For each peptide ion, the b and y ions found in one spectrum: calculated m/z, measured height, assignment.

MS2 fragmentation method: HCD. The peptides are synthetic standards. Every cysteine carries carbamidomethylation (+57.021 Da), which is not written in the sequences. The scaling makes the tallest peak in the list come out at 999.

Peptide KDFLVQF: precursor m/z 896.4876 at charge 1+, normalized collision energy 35
166.086: 51 (y1)
244.129: 999 (b2)
294.145: 169 (y2)
391.198: 517 (b3)
393.213: 52 (y3)
504.282: 673 (b4)
506.297: 10 (y4)
603.350: 578 (b5)
653.366: 8 (y5)
731.409: 117 (b6)

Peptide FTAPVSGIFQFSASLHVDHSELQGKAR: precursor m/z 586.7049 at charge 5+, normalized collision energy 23
175.119: 17 (y1)
249.123: 118 (b2)
320.160: 28 (b3)
417.213: 13 (b4)
444.749: 15 (y8(2+))
459.573: 11 (y12(3+))
497.267: 34 (y13(3+))
513.278: 38 (y9(2+))
516.282: 75 (b5)
526.278: 75 (y14(3+))
549.957: 136 (y15(3+))
570.791: 27 (y10(2+))
578.968: 615 (y16(3+))
603.314: 25 (b6)
620.326: 25 (y11(2+))
627.990: 999 (y17(3+))
660.335: 276 (b7)
670.677: 350 (y18(3+))
688.855: 51 (y12(2+))
719.699: 386 (y19(3+))
745.397: 36 (y13(2+))
757.394: 42 (y20(3+))
773.419: 267 (b8)
776.401: 40 (y21(3+))
788.913: 35 (y14(2+))
805.412: 77 (y22(3+))
824.432: 52 (y15(2+))
838.435: 19 (y23(3+))
867.948: 47 (y16(2+))
920.488: 34 (b9)
941.482: 55 (y17(2+))
1048.546: 31 (b10)

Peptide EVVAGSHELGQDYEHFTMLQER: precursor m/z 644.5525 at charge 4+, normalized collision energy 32
175.119: 482 (y1)
229.118: 557 (b2)
304.162: 104 (y2)
328.187: 106 (b3)
432.220: 161 (y3)
456.245: 97 (b5)
531.263: 591 (y8(2+))
545.304: 256 (y4)
554.275: 69 (b11(2+))
676.345: 245 (y5)
677.316: 330 (y10(2+))
678.311: 454 (y16(3+))
707.322: 179 (y17(3+))
726.329: 478 (y18(3+))
734.830: 74 (y11(2+))
750.008: 971 (y19(3+))
777.392: 999 (y6)
783.031: 322 (y20(3+))
827.370: 703 (y13(2+))
883.912: 473 (y14(2+))
924.461: 879 (y7)
948.433: 397 (y15(2+))
950.429: 78 (b17(2+))
1016.963: 109 (y16(2+))
1061.520: 380 (y8)

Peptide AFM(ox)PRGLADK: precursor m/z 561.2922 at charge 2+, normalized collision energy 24
147.113: 742 (y1)
219.113: 297 (b2)
262.140: 413 (y2)
366.148: 276 (b3)
452.239: 594 (y8(2+))
488.239: 81 (b9(2+))
525.774: 313 (y9(2+))
756.436: 999 (y7)
789.408: 106 (b7)
860.445: 350 (b8)
903.472: 136 (y8)
975.472: 942 (b9)

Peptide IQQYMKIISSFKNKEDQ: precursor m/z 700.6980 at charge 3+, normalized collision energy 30
147.076: 823 (y1)
242.150: 999 (b2)
262.103: 188 (y2)
370.208: 224 (b3)
381.193: 90 (y6(2+))
453.249: 78 (b7(2+))
454.727: 59 (y7(2+))
498.243: 54 (y8(2+))
519.241: 106 (y4)
533.272: 91 (b4)
541.759: 106 (y9(2+))
598.301: 89 (y10(2+))
633.284: 310 (y5)
654.843: 89 (y11(2+))
670.358: 59 (b11(2+))
718.891: 157 (y12(2+))
761.379: 215 (y6)
784.411: 322 (y13(2+))
791.427: 49 (b13(2+))
792.407: 81 (b6)
855.474: 73 (b14(2+))
865.943: 542 (y14(2+))
905.491: 222 (b7)
908.447: 140 (y7)
919.995: 82 (b15(2+))
929.972: 974 (y15(2+))
977.509: 142 (b16(2+))
994.001: 198 (y16(2+))
995.479: 116 (y8)
1018.575: 59 (b8)
1082.511: 355 (y9)
1195.595: 175 (y10)

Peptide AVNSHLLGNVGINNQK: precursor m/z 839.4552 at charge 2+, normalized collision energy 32
147.113: 190 (y1)
171.113: 157 (b2)
275.171: 129 (y2)
285.156: 167 (b3)
372.188: 221 (b4)
389.214: 305 (y3)
503.257: 532 (y4)
509.247: 578 (b5)
616.341: 92 (y5)
622.331: 999 (b6)
645.352: 202 (b13(2+))
653.865: 277 (y12(2+))
673.363: 600 (y6)
735.415: 527 (b7)
772.431: 186 (y7)
792.436: 156 (b8)
886.474: 114 (y8)
906.479: 311 (b9)
943.496: 875 (y9)
1005.548: 350 (b10)
1056.580: 837 (y10)
1062.569: 290 (b11)
1169.664: 437 (y11)
1175.653: 237 (b12)
1289.696: 110 (b13)
1306.723: 156 (y12)
1393.755: 82 (y13)
1403.739: 68 (b14)

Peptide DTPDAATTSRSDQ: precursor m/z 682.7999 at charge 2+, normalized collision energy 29
147.076: 65 (y1)
217.082: 88 (b2)
262.103: 18 (y2)
314.135: 7 (b3)
349.135: 14 (y3)
397.686: 3 (y7(2+))
429.162: 17 (b4)
433.204: 1 (y8(2+))
468.723: 1 (y9(2+))
500.199: 54 (b5)
505.237: 28 (y4)
552.252: 4 (b11(2+))
571.236: 37 (b6)
574.763: 999 (y11(2+))
592.269: 80 (y5)
625.286: 15 (y12(2+))
672.284: 10 (b7)
693.316: 119 (y6)
773.331: 3 (b8)
794.364: 222 (y7)
860.363: 1 (b9)
865.401: 156 (y8)
936.438: 93 (y9)
1016.464: 9 (b10)
1051.465: 61 (y10)
1103.496: 5 (b11)
1148.518: 87 (y11)
1218.523: 14 (b12)